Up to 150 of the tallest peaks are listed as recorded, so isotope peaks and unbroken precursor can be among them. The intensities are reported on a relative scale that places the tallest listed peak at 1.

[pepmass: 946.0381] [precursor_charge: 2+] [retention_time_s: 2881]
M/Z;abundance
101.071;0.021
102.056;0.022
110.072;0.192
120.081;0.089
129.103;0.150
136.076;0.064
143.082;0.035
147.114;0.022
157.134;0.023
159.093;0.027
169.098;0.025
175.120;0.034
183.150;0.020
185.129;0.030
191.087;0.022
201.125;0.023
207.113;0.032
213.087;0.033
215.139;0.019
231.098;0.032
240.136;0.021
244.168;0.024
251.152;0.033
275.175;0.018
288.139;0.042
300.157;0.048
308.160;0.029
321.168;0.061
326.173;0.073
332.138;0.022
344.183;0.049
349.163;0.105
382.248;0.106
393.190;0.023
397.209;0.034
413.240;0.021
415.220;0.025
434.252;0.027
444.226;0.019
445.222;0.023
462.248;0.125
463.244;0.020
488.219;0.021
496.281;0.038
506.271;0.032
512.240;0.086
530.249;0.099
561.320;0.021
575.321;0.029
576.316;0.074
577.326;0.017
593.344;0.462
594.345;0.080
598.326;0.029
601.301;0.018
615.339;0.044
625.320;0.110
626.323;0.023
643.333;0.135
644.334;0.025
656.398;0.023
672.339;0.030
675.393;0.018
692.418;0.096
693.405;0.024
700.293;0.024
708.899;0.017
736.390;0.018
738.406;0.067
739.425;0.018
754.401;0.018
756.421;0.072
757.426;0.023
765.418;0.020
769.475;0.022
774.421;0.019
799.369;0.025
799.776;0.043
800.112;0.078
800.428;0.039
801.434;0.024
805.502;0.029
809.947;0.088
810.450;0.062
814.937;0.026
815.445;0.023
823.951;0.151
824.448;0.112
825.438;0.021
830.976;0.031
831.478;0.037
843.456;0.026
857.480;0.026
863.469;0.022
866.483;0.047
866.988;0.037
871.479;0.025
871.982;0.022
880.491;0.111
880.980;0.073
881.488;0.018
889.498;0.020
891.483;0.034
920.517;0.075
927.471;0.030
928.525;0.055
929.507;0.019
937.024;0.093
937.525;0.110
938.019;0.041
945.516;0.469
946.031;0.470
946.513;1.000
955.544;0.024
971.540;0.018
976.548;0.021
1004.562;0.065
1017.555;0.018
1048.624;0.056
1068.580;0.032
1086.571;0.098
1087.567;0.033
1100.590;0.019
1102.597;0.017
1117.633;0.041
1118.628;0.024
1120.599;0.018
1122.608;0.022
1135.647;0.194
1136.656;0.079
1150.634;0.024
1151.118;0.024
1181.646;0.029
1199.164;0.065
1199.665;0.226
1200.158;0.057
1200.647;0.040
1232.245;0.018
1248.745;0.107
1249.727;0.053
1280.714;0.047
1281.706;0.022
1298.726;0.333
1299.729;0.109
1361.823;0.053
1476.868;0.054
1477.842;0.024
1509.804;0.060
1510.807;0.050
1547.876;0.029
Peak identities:
102.056 → a1+
110.072 → immonium H
157.134 → int LA-CO
185.129 → int LA
201.125 → int IS
213.087 → b2-H2O+
215.139 → int TL
231.098 → b2+
251.152 → int HL
300.157 → int LAD
326.173 → b3-H2O+
344.183 → b3+
349.163 → int PNH
382.248 → y3+
397.209 → b4-H2O+
413.240 → int LADL
415.220 → b4+
462.248 → int PNHL
496.281 → y4+
512.240 → b5-H2O+
530.249 → b5+
576.316 → y5-NH3+
593.344 → y5+
594.345 → y5+ iso1
615.339 → a6+
625.320 → b6-H2O+
626.323 → b6-H2O+ iso1
643.333 → b6+
644.334 → b6+ iso1
675.393 → y6-NH3+
692.418 → y6+
738.406 → b7-H2O+
756.421 → b7+
757.426 → b7+ iso1
805.502 → y7+
814.937 → b15-H2O++
815.445 → b15-H2O++ iso1
823.951 → b15++
824.448 → b15++ iso1
825.438 → b8-H2O+
830.976 → y15++
831.478 → y15++ iso1
843.456 → b8+
871.479 → b16-H2O++
871.982 → b16-H2O++ iso1
880.491 → b16++
920.517 → y8+
937.024 → prec-H2O++
937.525 → prec-H2O++ iso1
938.019 → prec-H2O++ iso2
946.031 → prec++
971.540 → b9+
1048.624 → y9+
1068.580 → b10-H2O+
1086.571 → b10+
1087.567 → b10+ iso1
1117.633 → y10-H2O+
1118.628 → y10-H2O+ iso1
1135.647 → y10+
1136.656 → y10+ iso1
1181.646 → b11-H2O+
1199.665 → b11+
1248.745 → y11+
1280.714 → b12-H2O+
1281.706 → b12-H2O+ iso1
1298.726 → b12+
1299.729 → b12+ iso1
1361.823 → y12+
1476.868 → y13+
1509.804 → b14+
1510.807 → b14+ iso1
1547.876 → y14+
Peptide call: ETLADLISKDIVPNHLL
Confidence in the match: 0.99
Modifications: none; Elemental formula: C85H143N21O27; Mass error: +8.1 ppm; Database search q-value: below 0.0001; Taxon: Methanococcus maripaludis; Measured neutral mass: 1890.062 Da; Residues the ladder does not order: E1-T2

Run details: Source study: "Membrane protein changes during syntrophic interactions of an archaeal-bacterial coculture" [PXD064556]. Organisms in this study: Nitratidesulfovibrio vulgaris str. Hildenborough and Methanococcus maripaludis S2. Sample conditions: material: whole cells; medium: CCMA medium, anaerobic, 37 °C; time: stationary phase. Peptides were produced with trypsin as the protease. The instrument was Orbitrap Exploris 480, and the fragmentation method was HCD.